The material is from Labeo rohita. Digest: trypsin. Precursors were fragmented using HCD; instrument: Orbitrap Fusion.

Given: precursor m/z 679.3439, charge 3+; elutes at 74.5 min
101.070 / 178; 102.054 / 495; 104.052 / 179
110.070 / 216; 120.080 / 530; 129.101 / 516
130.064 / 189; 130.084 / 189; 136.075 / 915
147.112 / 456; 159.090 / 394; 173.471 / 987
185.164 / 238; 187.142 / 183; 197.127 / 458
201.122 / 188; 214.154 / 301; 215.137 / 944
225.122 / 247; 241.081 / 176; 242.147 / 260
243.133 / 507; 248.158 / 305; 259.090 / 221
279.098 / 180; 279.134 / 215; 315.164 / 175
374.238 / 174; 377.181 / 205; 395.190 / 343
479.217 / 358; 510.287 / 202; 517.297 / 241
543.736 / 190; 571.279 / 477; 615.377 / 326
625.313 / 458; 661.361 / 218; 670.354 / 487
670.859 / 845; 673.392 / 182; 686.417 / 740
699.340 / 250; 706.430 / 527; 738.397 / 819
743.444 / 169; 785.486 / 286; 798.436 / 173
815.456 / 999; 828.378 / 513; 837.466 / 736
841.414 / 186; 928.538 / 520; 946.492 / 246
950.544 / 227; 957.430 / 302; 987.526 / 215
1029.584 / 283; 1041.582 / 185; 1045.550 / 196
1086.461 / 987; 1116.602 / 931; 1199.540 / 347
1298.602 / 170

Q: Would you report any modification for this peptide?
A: No, none.

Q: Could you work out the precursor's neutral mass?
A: Take the m/z, subtract 1.00728, multiply what remains by 3, and you get 2035.010 Da.

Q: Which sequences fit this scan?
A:
1) LRGEDQEEELVIDYVTK [very high, 99%]

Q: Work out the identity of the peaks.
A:
- 147.112: y(1)
- 248.158: y(2)
- 510.287: y(4)
- 625.313: y(5)
- 738.397: y(6)
- 837.466: y(7)
- 950.544: y(8)
- 571.279: b(5)
- 699.340: b(6)
- 828.378: b(7)
- 957.430: b(8)
- 479.217: b(8)²⁺
- 1086.461: b(9)
- 543.736: b(9)²⁺
- 1199.540: b(10)
- 1298.602: b(11)
- 129.101: y(1)-H2O
- 130.084: y(1)-NH3
- 101.070: Imm-Q
- 102.054: Imm-E
- 136.075: Imm-Y
Probably mixed in: ELSTLEALQNLK/2 at m/z 679.88, with b(2) 243.133, y(3) 374.238, y(5) 615.377, y(6) 686.417, y(7) 815.456, y(8) 928.538, y(9) 1029.584